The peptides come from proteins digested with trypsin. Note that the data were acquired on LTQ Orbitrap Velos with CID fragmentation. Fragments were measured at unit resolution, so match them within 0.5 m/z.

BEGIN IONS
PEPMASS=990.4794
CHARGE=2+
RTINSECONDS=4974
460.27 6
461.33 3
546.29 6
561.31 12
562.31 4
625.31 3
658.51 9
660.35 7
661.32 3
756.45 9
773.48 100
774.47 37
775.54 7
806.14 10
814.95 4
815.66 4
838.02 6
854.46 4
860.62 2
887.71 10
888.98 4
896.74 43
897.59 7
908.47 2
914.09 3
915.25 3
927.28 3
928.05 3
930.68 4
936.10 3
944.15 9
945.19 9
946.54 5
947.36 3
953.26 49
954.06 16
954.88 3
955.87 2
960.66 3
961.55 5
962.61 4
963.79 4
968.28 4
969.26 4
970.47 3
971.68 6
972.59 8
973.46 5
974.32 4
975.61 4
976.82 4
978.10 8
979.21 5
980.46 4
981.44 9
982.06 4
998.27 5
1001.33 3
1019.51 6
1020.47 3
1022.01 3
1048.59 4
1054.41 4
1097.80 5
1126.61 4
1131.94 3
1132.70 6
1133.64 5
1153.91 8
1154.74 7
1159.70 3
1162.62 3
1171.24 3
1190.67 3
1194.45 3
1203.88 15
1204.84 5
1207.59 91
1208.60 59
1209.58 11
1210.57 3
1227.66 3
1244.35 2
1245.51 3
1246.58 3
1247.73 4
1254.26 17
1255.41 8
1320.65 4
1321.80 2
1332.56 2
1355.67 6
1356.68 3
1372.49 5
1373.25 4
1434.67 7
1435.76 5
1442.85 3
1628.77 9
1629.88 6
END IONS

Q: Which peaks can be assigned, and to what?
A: 625.31 -> y5, 854.46 -> y7, 1207.59 -> y10, 1320.65 -> y11, 1434.67 -> y12, 546.29 -> b5, 660.35 -> b6, 773.48 -> b7, 1126.61 -> b10, 1227.66 -> b11, 1355.67 -> b12, 1442.85 -> b13, 1628.77 -> b14, 756.45 -> b7-17, 980.46 -> b9-18, 661.32 -> b6+i, 774.47 -> b7+i, 1208.60 -> y10+i, 1321.80 -> y11+i, 1356.68 -> b12+i, 1435.76 -> y12+i, 1629.88 -> b14+i

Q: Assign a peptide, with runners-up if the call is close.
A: DPSFVNIPQQTQSWYLG - near certain

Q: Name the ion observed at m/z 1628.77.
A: The peak at m/z 1628.77 comes from b14, that is, the first 14 residues (DPSFVNIPQQTQSW), charge 1+.